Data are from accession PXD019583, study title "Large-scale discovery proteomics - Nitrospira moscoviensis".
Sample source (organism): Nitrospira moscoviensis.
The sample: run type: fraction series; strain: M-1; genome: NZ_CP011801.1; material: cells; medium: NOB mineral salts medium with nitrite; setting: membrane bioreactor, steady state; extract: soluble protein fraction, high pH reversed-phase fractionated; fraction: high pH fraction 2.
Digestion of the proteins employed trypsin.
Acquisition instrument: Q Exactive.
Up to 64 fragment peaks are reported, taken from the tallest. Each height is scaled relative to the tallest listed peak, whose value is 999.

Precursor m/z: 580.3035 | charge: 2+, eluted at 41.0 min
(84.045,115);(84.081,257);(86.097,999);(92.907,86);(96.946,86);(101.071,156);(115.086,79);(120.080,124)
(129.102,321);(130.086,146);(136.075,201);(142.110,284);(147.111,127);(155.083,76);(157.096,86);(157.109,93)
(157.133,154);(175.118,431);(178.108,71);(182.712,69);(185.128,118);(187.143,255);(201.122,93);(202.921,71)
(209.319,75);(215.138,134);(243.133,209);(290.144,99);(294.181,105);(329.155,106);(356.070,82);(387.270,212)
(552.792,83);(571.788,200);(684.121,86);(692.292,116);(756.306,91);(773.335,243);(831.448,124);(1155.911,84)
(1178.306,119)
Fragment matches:
imm(E-H2O) 84.045
imm(L/I) 86.097
y1-H2O 157.109
y1 175.118
b3 329.155
y3 387.270
parent-NH3++ 571.788
b7-NH3 756.306
b7 773.335
y7 831.448
Rank 1: RGDSLEDVLR (confidence 90%)
Calculated mass: 1158.5993 Da
Bond coverage: 3 of 9
Organism: Nitrospira moscoviensis
Order not fixed by the main ion series: R1-D3, S4-D7, V8-L9